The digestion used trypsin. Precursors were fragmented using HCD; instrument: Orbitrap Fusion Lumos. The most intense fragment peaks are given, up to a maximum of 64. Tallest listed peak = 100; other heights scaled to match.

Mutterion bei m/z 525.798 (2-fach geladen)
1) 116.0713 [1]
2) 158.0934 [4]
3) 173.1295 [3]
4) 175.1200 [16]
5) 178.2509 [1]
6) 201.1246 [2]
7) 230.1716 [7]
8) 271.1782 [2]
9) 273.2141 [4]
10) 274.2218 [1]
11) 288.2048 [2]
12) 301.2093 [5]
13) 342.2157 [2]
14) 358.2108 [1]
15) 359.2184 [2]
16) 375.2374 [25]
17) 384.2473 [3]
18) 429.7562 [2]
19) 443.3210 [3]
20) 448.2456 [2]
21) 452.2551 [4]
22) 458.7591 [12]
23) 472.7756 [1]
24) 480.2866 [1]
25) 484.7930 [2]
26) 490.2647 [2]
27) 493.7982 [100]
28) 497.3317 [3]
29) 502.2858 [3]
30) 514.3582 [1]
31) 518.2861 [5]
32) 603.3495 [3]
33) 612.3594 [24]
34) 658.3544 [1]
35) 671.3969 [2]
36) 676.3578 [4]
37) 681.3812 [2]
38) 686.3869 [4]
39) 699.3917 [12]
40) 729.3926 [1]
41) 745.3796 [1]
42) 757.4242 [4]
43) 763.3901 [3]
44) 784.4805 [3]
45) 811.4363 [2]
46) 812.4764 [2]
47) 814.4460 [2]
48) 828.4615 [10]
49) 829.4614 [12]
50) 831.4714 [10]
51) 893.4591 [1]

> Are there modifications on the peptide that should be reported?
Yes. The peptide carries the following: a TMT 6/10/11-plex tag on the N-terminus and oxidation on M2.

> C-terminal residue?
R = arginine.

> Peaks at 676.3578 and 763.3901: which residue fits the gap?
Taking the difference yields 87.0323, in agreement with serine (S), residue mass 87.0320.

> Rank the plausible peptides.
{"[+229.1629]-AM[+15.9949]LDSLR": "99%"}

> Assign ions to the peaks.
y1-NH3 = 158.0934; y1 = 175.1200; intact tag = 230.1716; y2-NH3 = 271.1782; a1 = 273.2141; y2 = 288.2048; b1 = 301.2093; y3-NH3 = 358.2108; y3 = 375.2374; b2-CH4SO = 384.2473; b2 = 448.2456; y4 = 490.2647; parent-CH4SO++ = 493.7982; b3-CH4SO = 497.3317; y5 = 603.3495; b4-CH4SO = 612.3594; b4 = 676.3578; y6-CH4SO = 686.3869; b5-CH4SO = 699.3917; b5-H2O = 745.3796; b5 = 763.3901; b6-CH4SO = 812.4764

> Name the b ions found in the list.
b1, b2, b4 and b5.

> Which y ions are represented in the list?
y1, y2, y3, y4 and y5.

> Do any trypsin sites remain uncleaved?
None present.

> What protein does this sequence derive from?
Preprotein translocase, YajC subunit (Dhaf_3621, B8FQV1), residues 36 to 42.